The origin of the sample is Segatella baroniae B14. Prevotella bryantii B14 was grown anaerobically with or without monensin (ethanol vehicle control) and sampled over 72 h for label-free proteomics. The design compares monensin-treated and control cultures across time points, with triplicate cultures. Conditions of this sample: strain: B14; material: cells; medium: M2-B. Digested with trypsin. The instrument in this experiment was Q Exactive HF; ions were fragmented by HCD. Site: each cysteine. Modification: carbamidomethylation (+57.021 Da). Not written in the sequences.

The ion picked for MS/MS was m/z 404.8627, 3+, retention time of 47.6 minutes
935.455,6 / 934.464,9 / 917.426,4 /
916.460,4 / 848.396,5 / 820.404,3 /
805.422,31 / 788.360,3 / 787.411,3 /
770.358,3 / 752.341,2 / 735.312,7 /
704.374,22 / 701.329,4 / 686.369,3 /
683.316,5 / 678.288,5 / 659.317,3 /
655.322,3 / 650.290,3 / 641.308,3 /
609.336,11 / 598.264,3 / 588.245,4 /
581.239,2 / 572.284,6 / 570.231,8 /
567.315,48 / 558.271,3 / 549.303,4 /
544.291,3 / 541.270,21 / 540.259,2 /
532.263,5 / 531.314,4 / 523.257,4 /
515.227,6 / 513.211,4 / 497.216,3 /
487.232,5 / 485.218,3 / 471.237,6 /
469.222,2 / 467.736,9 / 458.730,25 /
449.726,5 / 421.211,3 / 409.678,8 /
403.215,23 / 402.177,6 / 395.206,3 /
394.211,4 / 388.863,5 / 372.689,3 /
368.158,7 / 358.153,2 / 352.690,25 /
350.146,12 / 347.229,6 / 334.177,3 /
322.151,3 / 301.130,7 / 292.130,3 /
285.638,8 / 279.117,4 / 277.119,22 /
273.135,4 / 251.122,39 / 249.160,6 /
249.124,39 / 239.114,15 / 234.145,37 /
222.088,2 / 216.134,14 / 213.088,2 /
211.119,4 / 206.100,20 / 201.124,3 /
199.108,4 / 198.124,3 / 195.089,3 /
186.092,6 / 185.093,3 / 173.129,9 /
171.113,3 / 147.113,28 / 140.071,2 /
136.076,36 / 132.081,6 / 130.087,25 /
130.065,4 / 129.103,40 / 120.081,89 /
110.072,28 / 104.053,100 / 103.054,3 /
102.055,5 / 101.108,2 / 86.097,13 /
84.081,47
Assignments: 104.05 -> imm(M), 120.08 -> imm(F), 567.32 -> y5+, 84.08 -> imm(K-NH3), 129.10 -> y1-H2O+, 249.12 -> internal-FE-CO, 251.12 -> a2+, 234.15 -> y2+, 136.08 -> imm(Y), 805.42 -> y7+, 110.07 -> imm(H), 147.11 -> y1+, 130.09 -> y1-NH3+, 352.69 -> y6++, 458.73 -> y8-H2O++, 403.22 -> y7++, 277.12 -> internal-FE, 704.37 -> y6+, 541.27 -> y9++, 239.11 -> internal-TH, 216.13 -> y2-H2O+, 86.10 -> imm(L/I), 350.15 -> internal-ETH-H2O, 467.74 -> y8++, 934.46 -> y8+, 173.13 -> internal-LS-CO, 301.13 -> internal-HY, 368.16 -> internal-ETH, 515.23 -> internal-FETH, 402.18 -> internal-THY, 471.24 -> internal-HYGL, 347.23 -> y3+, 532.26 -> y9-H2O++, 102.06 -> imm(E), 211.12 -> internal-TH-CO, 394.21 -> y7-H2O++, 279.12 -> b2+, 916.46 -> y8-H2O+, 549.30 -> y5-H2O+, 273.14 -> internal-HY-CO, 787.41 -> y7-H2O+, 686.37 -> y6-H2O+, 171.11 -> internal-GL, 421.21 -> internal-YGLS, 334.18 -> internal-YGL, 201.12 -> internal-LS, 101.11 -> imm(K), 358.15 -> internal-HYG
Peptide call: MFETHYGLSK (near certain)
Modifications: none | Mass error: +1.5 ppm | Intensity explained: 80% | Bond coverage: 8 of 9 | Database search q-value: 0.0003 | Source protein: Galactokinase (galK, D8DYQ9) | Observed mass: 1211.566 Da